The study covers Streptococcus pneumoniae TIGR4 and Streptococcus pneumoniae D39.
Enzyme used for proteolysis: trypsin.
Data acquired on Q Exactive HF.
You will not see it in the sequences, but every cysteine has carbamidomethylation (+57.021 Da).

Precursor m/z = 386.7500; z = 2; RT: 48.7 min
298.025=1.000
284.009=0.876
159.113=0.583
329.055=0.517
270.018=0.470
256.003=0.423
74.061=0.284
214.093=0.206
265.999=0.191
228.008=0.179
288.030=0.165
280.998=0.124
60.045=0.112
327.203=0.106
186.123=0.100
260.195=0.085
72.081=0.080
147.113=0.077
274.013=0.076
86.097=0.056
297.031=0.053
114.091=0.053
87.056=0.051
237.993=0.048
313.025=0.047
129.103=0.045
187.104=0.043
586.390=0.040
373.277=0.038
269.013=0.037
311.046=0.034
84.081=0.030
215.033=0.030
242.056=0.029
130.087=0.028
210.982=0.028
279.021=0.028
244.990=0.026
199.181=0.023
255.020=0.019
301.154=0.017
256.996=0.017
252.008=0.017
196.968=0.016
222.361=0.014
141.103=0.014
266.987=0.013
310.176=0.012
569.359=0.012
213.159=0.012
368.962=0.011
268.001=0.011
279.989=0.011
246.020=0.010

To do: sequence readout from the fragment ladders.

Precursor record: m/z 386.7500 | charge 2+ | neutral mass 771.485 Da.

y ions read from the C-terminal end; the starting point is water plus a proton (19.018):
y1 147.113: +128.095 = K
y2 260.195: +113.082 = L/I
y3 373.277: +113.082 = L/I
y5 586.390: +213.113 = a gap that may be G + R, or N + V (this step gives no order)
Subtract the last y ion from the whole peptide (MH+): 186.10 = a gap that may be S + V (this step gives no order)

b series, read from the N-terminus, starting from a proton (1.007):
b ion 187.104: +186.097 = a gap that may be W, or S + V (this step gives no order)
b ion 301.154: +114.050 = N

Across the two ladders, b 301.154 to the complement of y 373.277: 99.07 = V

What the steps support is <186.097>NVLLK; they leave the rest open. L = Leu or Ile.

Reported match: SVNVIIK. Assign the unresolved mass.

186.097 Da is SV, whose residues add up to 186.100.
Total: 771.485 Da calculated, 771.485 Da from the precursor.

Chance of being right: 95%
Peak annotations:
159.113,a2
60.045,a1
260.195,y2
72.081,imm. V
147.113,y1
86.097,imm. L/I
87.056,imm. N
129.103,y1-18
187.104,b2
586.390,y5
373.277,y3
84.081,imm. K-17
130.087,y1-17
301.154,b3
569.359,y5-17